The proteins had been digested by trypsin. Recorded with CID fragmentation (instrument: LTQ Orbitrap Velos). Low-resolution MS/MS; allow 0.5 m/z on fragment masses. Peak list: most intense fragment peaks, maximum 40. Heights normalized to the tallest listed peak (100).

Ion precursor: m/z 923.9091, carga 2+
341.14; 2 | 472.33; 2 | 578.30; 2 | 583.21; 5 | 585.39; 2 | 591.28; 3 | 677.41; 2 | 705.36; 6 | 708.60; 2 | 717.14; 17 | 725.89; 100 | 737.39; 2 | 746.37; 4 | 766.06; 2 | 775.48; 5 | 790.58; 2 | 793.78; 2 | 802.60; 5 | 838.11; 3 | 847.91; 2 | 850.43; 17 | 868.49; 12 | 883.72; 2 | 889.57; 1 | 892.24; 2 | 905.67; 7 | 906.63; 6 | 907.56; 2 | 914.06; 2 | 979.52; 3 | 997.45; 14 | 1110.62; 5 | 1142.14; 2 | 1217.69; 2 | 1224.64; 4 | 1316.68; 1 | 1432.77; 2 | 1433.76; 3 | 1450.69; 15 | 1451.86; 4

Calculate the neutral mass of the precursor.
1845.804 Da, found by subtracting 1.00728 from the m/z and multiplying the difference by 2.

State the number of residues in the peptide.
17 residues.

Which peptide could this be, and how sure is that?
(pyro)-QGEVPENLEYNGNADSK
Assignment confidence: 99%

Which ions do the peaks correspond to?
725.89 is y13++, 717.14 is y13-H2O++, 850.43 is b8, 1450.69 is y13, 997.45 is y9, 868.49 is y8, 705.36 is y7, 1110.62 is y10, 775.48 is y14++, 1224.64 is y11, 1451.86 is y13 M+1, 979.52 is b9, 1433.76 is y13-NH3, 591.28 is y6, 677.41 is y12++, 737.39 is b7

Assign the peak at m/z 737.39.
That peak, m/z 737.39, is b7: the first 7 residues (QGEVPEN), charge 1+.